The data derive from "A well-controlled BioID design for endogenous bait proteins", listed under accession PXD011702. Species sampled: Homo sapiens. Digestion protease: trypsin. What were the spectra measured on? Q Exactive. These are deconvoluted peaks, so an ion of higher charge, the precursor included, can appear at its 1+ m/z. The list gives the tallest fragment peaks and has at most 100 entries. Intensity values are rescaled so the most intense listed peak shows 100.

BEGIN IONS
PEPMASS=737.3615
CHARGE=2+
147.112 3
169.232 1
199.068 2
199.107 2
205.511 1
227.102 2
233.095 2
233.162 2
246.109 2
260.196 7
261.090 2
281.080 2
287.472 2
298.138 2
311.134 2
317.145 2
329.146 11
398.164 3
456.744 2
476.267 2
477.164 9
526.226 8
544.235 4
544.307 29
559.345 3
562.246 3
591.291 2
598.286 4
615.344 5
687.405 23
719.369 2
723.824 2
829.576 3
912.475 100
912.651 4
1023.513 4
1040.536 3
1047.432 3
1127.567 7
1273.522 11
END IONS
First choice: SGTTSQPEAAPTQAK
ID confidence: very strong
Runners-up: nothing close
Elemental formula: C60H100N18O25 | Calculated mass: 1472.7107 Da | Intensity explained: 63% | Bonds covered: 7 of 14 | Source protein: Paladin (PALD1, Q9ULE6)
Assignments: 912.475 [y9]; 544.307 [y5]; 329.146 [b4-H2O]; 1127.567 [y11]; 615.344 [y6]; 1023.513 [y10-NH3]; 544.235 [b6-H2O]; 562.246 [b6]; 1040.536 [y10]; 147.112 [y1]; 298.138 [internal-PEA]; 456.744 [y9(2+)]; 227.102 [internal-PE]; 317.145 [internal-TSQ]; 199.107 [internal-PT]; 246.109 [b3]